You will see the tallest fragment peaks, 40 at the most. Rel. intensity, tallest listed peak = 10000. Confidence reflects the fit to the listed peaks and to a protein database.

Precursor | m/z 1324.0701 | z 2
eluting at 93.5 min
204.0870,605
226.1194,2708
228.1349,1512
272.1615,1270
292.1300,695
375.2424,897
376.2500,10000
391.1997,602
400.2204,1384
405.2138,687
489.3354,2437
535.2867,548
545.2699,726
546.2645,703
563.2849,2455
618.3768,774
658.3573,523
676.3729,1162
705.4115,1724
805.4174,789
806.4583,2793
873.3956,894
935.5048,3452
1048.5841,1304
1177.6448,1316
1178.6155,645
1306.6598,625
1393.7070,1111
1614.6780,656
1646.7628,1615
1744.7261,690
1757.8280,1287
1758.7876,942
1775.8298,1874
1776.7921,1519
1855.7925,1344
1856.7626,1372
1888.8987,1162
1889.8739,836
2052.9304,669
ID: TAVQYIES[Phospho]S[Phospho]DSEEIETSELPQK[Label:2H(4)]
Reliability: 0.95
PTMs: phosphorylation on S8, phosphorylation on S9 and a SILAC label on K22; Elemental formula: C105H165[2H]4N25O50P2; Share of listed intensity explained: 72%; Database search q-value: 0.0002; Source protein: Helicase-like transcription factor (HLTF, Q14527); Residues: 390-411
Peak assignments:
376.25: y3
489.34: y4
618.38: y5
705.41: y6
806.46: y7
935.50: y8
1048.58: y9
1177.64: y10
1306.66: y11
1393.71: y12
272.16: b3
400.22: b4
563.28: b5
676.37: b6
805.42: b7
545.27: b5-H2O
546.26: b5-NH3
658.36: b6-H2O
1614.68: b14-H3PO4
535.29: a5
226.12: int(PQ)
228.13: int(VQ)
292.13: int(QY)
391.20: int(VQY)
405.21: int(QYI)

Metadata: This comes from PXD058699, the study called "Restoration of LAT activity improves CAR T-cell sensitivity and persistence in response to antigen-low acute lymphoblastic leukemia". The origin of the sample is Homo sapiens. Experimental condition: strain: Jurkat (CD22BBz CAR clone) co-incubated with NALM6; material: cells; time: 15 min co-incubation; extract: phosphopeptides (TiO2 and Fe-NTA enrichment); fraction: high pH fraction 6. The enzyme used for digestion was trypsin. Fragmentation: HCD; instrument: Q Exactive HF-X.